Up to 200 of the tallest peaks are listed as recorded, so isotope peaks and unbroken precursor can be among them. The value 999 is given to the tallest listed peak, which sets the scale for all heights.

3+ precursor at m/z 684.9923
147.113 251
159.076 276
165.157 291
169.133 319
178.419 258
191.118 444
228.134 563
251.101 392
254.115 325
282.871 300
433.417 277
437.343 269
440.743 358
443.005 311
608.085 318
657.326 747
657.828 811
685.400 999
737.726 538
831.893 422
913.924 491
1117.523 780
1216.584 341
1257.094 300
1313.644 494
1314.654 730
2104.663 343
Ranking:
* GAVYSFDPVGSYQRDTYK: 0.90
Mods: none | Elemental formula: C93H133N23O30 | Monoisotopic mass: 2051.9589 Da | Error: -1.8 ppm | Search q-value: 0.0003 | From protein: Proteasome subunit beta (PSMB1, A0A671U3W2) | Position in protein: 143-160
Ion assignments:
y1	147.113
y9	1117.523
y10	1216.584
y11	1313.644
y11 2+	657.326
y14 2+	831.893
b3	228.134
y11 2+ 13C	657.828
y11 13C	1314.654

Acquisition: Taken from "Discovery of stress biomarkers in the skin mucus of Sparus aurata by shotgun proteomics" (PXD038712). Sample species: Sparus aurata. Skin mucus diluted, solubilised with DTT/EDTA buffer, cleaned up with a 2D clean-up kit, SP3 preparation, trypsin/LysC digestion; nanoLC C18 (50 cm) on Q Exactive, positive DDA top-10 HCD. Experimental condition: material: skin mucus; treatment: hypoxia. Enzyme used for proteolysis: trypsin. These spectra were measured on Q Exactive.